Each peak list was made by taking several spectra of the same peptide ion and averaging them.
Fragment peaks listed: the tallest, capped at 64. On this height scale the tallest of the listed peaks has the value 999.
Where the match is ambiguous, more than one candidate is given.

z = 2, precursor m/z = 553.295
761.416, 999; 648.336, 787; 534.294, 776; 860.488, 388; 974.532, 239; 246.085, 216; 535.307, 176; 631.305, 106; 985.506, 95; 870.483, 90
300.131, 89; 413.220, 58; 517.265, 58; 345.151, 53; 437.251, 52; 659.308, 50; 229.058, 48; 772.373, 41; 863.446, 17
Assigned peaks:
| m/z | ion |
|---|---|
| 229.058 | b2-NH3 |
| 246.085 | b2 |
| 345.151 | b3 |
| 437.251 | y3 |
| 517.265 | y4-NH3 |
| 534.294 | y4 |
| 535.307 | y4 iso1 |
| 631.305 | y5-NH3 |
| 648.336 | y5 |
| 761.416 | y6 |
| 860.488 | y7 |
| 974.532 | y8 |
Best hit: MNVLNPYVR
ID confidence: very strong, 99%
Next best: none
Intensity explained: 90%
Stretches of unproven order: Y7-R9

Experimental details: The specimen is from Zea mays. The method of fragmentation was CID.